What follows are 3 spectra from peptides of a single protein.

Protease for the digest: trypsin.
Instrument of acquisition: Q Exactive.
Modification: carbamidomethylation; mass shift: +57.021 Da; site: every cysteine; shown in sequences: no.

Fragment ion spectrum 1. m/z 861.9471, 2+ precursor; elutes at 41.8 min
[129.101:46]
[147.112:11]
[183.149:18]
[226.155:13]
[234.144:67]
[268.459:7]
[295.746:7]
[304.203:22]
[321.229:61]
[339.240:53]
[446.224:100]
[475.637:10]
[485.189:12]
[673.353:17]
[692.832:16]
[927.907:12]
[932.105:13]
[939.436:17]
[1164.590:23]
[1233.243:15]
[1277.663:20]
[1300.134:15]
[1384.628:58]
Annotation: [(147.11, "y1"), (234.14, "y2"), (446.22, "y4"), (673.35, "y6"), (692.83, "y12(2+)"), (226.16, "b2"), (339.24, "b3"), (1164.59, "b10"), (1277.66, "b11"), (129.10, "y1-18"), (321.23, "b3-18"), (485.19, "internal PEEE")]
Best hit: KPIPEEENLNLPDSK (almost certain, 99%)

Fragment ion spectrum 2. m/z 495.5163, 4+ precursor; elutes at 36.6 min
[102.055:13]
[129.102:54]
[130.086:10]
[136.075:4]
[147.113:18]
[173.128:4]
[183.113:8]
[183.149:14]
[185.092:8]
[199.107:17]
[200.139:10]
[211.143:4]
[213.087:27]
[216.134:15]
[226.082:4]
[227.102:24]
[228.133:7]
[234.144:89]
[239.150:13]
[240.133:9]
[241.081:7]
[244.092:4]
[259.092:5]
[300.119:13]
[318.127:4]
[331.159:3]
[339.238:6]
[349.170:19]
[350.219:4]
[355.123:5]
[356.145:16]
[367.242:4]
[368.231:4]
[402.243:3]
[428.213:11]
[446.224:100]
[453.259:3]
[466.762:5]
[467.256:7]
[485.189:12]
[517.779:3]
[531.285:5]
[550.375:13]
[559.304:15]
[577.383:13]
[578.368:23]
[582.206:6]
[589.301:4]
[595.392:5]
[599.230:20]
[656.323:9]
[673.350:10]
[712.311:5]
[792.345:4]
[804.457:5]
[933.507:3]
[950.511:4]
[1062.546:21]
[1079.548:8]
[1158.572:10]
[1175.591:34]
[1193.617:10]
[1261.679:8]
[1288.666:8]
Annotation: [(147.11, "y1"), (234.14, "y2"), (349.17, "y3"), (446.22, "y4"), (559.30, "y5"), (673.35, "y6"), (1158.57, "y10"), (595.39, "b5"), (1193.62, "b10"), (129.10, "y1-18"), (130.09, "y1-17"), (216.13, "y2-18"), (331.16, "y3-18"), (428.21, "y4-18"), (656.32, "y6-17"), (239.15, "b2-18"), (240.13, "b2-17"), (367.24, "b3-18"), (368.23, "b3-17"), (577.38, "b5-18"), (578.37, "b5-17"), (804.46, "b7-17"), (402.24, "b7-18(2+)"), (933.51, "b8-17"), (466.76, "b8-18(2+)"), (467.26, "b8-17(2+)"), (1062.55, "b9-17"), (531.29, "b9-18(2+)"), (1175.59, "b10-18"), (183.15, "internal PI-28"), (185.09, "internal PD-28"), (199.11, "internal PE-28"), (200.14, "internal NL-28"), (211.14, "internal PI"), (213.09, "internal PD"), (226.08, "internal EN-18"), (227.10, "internal PE"), (228.13, "internal NL"), (241.08, "internal EE-18"), (244.09, "internal EN"), (259.09, "internal EE"), (300.12, "internal PDS"), (339.24, "internal KPI"), (356.15, "internal PEE"), (485.19, "internal PEEE"), (599.23, "internal PEEEN"), (712.31, "internal PEEENL"), (102.06, "E immonium")]
Best hit: QKKPIPEEENLNLPDSK (almost certain, 99%)

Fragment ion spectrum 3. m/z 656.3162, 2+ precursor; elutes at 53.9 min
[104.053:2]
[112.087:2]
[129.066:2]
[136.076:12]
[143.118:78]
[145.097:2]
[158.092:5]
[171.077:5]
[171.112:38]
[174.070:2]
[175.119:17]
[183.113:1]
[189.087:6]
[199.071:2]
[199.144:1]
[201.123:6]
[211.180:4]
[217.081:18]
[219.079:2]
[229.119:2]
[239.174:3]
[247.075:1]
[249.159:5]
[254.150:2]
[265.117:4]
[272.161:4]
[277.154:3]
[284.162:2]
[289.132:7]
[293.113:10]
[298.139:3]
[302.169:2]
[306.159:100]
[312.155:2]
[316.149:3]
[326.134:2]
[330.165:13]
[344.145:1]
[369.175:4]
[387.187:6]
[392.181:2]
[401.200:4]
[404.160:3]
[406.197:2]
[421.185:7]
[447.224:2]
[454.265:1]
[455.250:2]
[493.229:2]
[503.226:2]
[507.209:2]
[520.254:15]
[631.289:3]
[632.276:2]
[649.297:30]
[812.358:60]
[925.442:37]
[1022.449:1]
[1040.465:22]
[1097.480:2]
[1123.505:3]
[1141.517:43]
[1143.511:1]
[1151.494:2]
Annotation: [(175.12, "y1"), (306.16, "y2"), (421.19, "y3"), (520.25, "y4"), (649.30, "y5"), (812.36, "y6"), (925.44, "y7"), (1040.47, "y8"), (1141.52, "y9"), (171.11, "b2"), (272.16, "b3"), (387.19, "b4"), (158.09, "y1-17"), (289.13, "y2-17"), (404.16, "y3-17"), (503.23, "y4-17"), (631.29, "y5-18"), (632.28, "y5-17"), (316.15, "y5-18(2+)"), (1123.51, "y9-18"), (254.15, "b3-18"), (369.18, "b4-18"), (143.12, "a2"), (183.11, "internal VT-18"), (189.09, "internal TD-28"), (199.07, "internal TD-18"), (201.12, "internal VT"), (217.08, "internal TD"), (219.08, "internal DM-28"), (229.12, "internal DL"), (247.08, "internal DM"), (249.16, "internal LY-28"), (265.12, "internal YE-28"), (277.15, "internal LY"), (293.11, "internal YE"), (312.16, "internal TDL-18"), (326.13, "internal EVD-18"), (330.17, "internal TDL"), (344.15, "internal EVD"), (392.18, "internal DLY"), (406.20, "internal LYE"), (493.23, "internal TDLY"), (507.21, "internal YEVD"), (104.05, "M immonium"), (112.09, "R-17 immonium"), (136.08, "Y immonium")]
Best hit: AVTDLYEVDMR (almost certain, 99%)

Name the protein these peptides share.
Flagellar filament outer layer protein FlaA (HMPREF9195_00015, A0AA87NS52, Treponema medium).

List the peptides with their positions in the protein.
QKKPIPEEENLNLPDSK (84-100), KPIPEEENLNLPDSK (86-100), AVTDLYEVDMR (227-237).

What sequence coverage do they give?
28 out of 246 residues (11%).